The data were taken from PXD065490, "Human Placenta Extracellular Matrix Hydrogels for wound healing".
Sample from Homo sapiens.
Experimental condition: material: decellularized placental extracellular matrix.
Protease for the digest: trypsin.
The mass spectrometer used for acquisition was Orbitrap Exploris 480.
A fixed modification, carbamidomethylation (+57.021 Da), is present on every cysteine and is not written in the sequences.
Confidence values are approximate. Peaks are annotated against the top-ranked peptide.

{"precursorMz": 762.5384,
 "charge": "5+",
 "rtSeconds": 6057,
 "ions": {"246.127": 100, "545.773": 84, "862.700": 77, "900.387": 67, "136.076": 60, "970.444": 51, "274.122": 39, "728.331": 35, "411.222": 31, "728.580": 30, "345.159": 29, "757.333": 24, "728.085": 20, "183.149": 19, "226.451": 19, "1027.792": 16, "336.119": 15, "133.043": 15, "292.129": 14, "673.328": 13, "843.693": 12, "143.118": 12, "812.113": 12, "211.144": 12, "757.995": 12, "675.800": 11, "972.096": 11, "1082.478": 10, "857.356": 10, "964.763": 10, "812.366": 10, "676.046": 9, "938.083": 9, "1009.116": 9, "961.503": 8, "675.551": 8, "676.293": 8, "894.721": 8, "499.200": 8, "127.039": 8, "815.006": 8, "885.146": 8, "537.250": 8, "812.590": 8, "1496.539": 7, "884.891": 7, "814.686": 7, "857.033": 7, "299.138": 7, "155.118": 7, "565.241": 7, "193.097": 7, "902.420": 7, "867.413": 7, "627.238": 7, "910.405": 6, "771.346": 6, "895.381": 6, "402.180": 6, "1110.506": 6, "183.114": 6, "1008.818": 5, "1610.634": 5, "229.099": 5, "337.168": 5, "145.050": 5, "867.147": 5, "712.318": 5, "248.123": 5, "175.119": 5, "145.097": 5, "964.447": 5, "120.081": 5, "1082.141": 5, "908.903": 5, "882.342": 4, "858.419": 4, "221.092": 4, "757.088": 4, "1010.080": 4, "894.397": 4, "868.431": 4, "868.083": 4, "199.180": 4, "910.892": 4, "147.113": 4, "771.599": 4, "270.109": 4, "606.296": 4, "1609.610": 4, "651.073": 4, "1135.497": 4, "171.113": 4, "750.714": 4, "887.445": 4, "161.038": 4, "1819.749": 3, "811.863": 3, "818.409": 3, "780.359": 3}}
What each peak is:
y1 +R	175.119
y7++	411.222
y10++ +GPD	545.773
y14++	780.359
y16++ +PC	908.903
y19++ +HCR	1135.497
y19+++	757.333
y21+++ +GD	814.686
y22+++ +S	843.693
y23+++ +G	862.700
y24+++ +I	900.387
y25+++ +I	938.083
y26+++ +P	970.444
y28+++ +GD	1027.792
y29+++ +Y	1082.141
b2 +CL	274.122
b3 +A	345.159
b4 +G	402.180
b5 +Y	565.241
b10	1110.506
y14-H2O++	771.346
b8-H2O	882.342
a1	133.043
a2	246.127
a5	537.250
int IG-CO	143.118
int IG	171.113
int PI-CO	183.149
int GY-CO	193.097
int PI	211.144
int GY	221.092
int GDP	270.109
int AGY	292.129
int YGD	336.119
immonium F	120.081
immonium Y	136.076
y29+++ iso1	1082.478
Peptide candidates:
1) CLAGYYGDPIIGSGDHCRPCPCPDGPDSGRQFAR, 99%
Elemental formula: C159H238N50O52S4
Calculated monoisotopic mass: 3807.6399 Da
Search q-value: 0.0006
From protein: Laminin subunit beta-1 (LAMB1, P07942)
Species: Homo sapiens